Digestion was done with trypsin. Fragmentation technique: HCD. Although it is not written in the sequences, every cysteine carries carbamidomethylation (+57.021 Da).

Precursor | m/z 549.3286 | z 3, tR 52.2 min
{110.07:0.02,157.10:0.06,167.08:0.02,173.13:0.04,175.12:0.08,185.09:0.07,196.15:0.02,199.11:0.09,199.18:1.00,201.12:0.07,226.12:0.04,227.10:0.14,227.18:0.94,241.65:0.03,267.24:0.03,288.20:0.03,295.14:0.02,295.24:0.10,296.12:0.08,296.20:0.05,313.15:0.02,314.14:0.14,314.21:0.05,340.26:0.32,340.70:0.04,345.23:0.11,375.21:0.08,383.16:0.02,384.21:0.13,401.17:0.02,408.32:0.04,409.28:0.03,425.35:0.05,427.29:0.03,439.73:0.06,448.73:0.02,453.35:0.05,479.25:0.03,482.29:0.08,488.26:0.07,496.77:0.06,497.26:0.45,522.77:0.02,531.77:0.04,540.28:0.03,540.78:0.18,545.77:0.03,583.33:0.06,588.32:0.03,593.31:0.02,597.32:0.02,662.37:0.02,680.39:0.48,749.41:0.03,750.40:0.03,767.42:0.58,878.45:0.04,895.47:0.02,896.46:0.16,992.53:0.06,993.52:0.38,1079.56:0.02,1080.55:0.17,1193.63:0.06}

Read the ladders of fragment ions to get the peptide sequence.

Precursor at m/z 549.3286 and 3+, hence neutral mass 1644.964 Da.

y fragments, read from the C-terminus, starting with one water and one proton (19.018):
y1 175.12: +156.10 = R
y2 288.20: +113.08 = L/I
y3 345.23: +57.03 = G
y4 482.29: +137.06 = H
y5 583.33: +101.04 = T
y6 680.39: +97.06 = P
y7 767.42: +87.03 = S
y8 896.46: +129.04 = perhaps E
y9 993.52: +97.06 = P
y10 1080.55: +87.03 = S
y11 1193.63: +113.08 = L/I
Difference between MH+ and the last y ion: 452.34 = a stretch of undetermined residues

Series: b; read from: N-terminus; start: a proton (1.007):
b2 227.18: +226.17 = perhaps L/I + L/I
b3 340.26: +113.08 = L/I
b4 453.35: +113.09 = L/I

These singly charged ions give only part of the sequence: [226.17]LLLSP[129.04]SPTHGLR. L = Leu or Ile.

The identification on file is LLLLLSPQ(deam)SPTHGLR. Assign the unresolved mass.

226.17 Da is LL, whose residues add up to 226.168.
129.04 Da is Q(deam), whose residues add up to 129.043.
Calculated mass 1644.956 Da; observed 1644.964 Da.

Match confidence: 99%
Matched peaks:
175.12 → y1
288.20 → y2
345.23 → y3
482.29 → y4
241.65 → y4 2+
583.33 → y5
680.39 → y6
340.70 → y6 2+
767.42 → y7
384.21 → y7 2+
896.46 → y8
448.73 → y8 2+
993.52 → y9
497.26 → y9 2+
1080.55 → y10
540.78 → y10 2+
1193.63 → y11
597.32 → y11 2+
227.18 → b2
340.26 → b3
453.35 → b4
662.37 → y6-H2O
749.41 → y7-H2O
750.40 → y7-NH3
375.21 → y7-H2O 2+
878.45 → y8-H2O
439.73 → y8-H2O 2+
488.26 → y9-H2O 2+
531.77 → y10-H2O 2+
588.32 → y11-H2O 2+
199.18 → a2
425.35 → a4
157.10 → SP-CO internal
167.08 → SP-H2O internal
173.13 → LS-CO internal
185.09 → SP internal
199.11 → PT internal
201.12 → LS internal
227.10 → PQ(deam) internal
296.12 → SPQ(deam)-H2O internal
296.20 → LLS-H2O internal
314.14 → SPQ(deam) internal
314.21 → LLS internal
401.17 → SPQ(deam)S internal
427.29 → LLLS internal
110.07 → immonium H